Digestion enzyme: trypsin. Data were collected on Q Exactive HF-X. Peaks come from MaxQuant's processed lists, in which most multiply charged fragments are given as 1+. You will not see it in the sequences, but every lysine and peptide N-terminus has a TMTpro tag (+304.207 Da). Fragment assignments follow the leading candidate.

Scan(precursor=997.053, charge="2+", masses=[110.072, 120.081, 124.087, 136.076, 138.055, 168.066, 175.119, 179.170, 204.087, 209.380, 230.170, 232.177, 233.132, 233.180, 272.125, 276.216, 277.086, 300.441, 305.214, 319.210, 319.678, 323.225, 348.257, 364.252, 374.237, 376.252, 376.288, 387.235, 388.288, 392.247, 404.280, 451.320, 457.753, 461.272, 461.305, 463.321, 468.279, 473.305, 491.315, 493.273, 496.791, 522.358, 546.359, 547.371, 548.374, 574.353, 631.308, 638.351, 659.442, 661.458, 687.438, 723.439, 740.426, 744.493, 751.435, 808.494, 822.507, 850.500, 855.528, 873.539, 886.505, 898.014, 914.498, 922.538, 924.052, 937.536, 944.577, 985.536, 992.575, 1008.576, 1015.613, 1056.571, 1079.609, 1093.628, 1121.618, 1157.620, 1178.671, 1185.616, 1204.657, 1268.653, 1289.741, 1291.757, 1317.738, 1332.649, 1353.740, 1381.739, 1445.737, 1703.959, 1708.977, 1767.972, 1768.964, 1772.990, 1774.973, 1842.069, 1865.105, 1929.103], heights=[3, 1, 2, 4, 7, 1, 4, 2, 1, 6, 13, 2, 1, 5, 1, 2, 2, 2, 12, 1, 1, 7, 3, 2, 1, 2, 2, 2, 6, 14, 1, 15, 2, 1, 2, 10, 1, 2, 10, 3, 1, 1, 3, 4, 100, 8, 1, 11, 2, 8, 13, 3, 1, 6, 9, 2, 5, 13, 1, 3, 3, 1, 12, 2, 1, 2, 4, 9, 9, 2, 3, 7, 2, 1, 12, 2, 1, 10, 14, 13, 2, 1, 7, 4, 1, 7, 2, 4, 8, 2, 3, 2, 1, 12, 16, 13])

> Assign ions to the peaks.
136.076: Imm-Y
272.125: internal-AAE
277.086: internal-EM(+15.99)
305.214: cleaved tag
364.252: a1+
392.247: b1+
451.320: y1+
463.321: a2+
473.305: b2-H2O+
491.315: b2+
548.374: y2+
574.353: b3-CH4SO+
638.351: b3+
661.458: y3+
687.438: b4-CH4SO+
723.439: a4+
744.493: y4-CH4SO+
751.435: b4+
808.494: y4+
850.500: b5-CH4SO+
873.539: y5-CH4SO+
886.505: a5+
914.498: b5+
937.536: y5+
944.577: y6-CH4SO+
985.536: b6+
992.575: b7-CH4SO+
1008.576: y6+
1015.613: y7-CH4SO+
1056.571: b7+
1079.609: y7+
1121.618: b8-CH4SO+
1157.620: a8+
1178.671: y8-CH4SO+
1185.616: b8+
1268.653: b9-CH4SO+
1291.757: y9-CH4SO+
1332.649: b9+
1381.739: b10-CH4SO+
1445.737: b10+

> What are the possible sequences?
SVM(+15.99)LYAAEM(+15.99)IPK
How sure: firm
Competing matches: none

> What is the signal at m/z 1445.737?
That's b10+ at m/z 1445.737, in other words the first 10 residues (SVMLYAAEMI), charge 1+.